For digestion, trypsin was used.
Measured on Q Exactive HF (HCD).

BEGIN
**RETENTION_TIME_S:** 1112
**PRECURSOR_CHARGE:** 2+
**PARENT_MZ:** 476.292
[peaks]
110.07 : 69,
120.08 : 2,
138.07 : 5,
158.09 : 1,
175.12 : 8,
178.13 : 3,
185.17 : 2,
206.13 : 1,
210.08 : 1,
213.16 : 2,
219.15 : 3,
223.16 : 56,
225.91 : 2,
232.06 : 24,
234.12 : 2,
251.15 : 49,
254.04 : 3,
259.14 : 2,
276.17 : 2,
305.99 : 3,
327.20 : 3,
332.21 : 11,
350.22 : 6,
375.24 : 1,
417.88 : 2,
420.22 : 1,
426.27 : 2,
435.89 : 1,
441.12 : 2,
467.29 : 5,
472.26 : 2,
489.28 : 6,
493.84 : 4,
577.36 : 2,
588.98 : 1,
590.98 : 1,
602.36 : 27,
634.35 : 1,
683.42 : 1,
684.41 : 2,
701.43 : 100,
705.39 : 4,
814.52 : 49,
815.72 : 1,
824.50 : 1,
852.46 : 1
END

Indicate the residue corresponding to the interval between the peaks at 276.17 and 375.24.
A gap of 99.07 fits valine (V), residue mass 99.07.

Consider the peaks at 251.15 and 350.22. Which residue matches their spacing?
Difference 99.07, in line with valine (V) (residue mass 99.07).

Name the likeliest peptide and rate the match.
HLVINVTR
Reliability: 99%

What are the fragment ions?
immonium H at 110.07; y1-NH3 at 158.09; y1 at 175.12; internal-LV-CO at 185.17; internal-LV at 213.16; a2 at 223.16; b2 at 251.15; y2-NH3 at 259.14; y2 at 276.17; internal-VIN at 327.20; b3-H2O at 332.21; b3 at 350.22; y3 at 375.24; internal-VINV at 426.27; p-H2O++ at 467.29; y4-NH3 at 472.26; y4 at 489.28; y5 at 602.36; y6-H2O at 683.42; y6-NH3 at 684.41; y6 at 701.43; y7 at 814.52
Probable co-eluting peptide: VFATITGSR (2+, m/z 476.27): y4 at 420.22; y6 at 634.35; y7 at 705.39; y8 at 852.46